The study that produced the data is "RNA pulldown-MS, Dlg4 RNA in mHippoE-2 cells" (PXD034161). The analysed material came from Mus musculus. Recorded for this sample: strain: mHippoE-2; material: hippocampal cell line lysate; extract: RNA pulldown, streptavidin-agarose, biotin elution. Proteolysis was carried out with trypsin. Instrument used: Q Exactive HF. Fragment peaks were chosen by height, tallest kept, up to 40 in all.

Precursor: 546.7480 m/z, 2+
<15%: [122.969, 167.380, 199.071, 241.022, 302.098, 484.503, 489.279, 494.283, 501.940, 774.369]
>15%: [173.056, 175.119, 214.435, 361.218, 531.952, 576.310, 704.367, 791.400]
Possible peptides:
- GDESQSQSVR: 0.99
Molecular formula: C41H69N15O20
Theoretical neutral mass: 1091.4843 Da
Precursor error: -2.6 ppm
Bonds covered: 7 of 9
Matched peaks: y1 175.119 | y3 361.218 | y4 489.279 | y5 576.310 | y6 704.367 | y7 791.400 | b2 173.056 | b3 302.098 | y7-NH3 774.369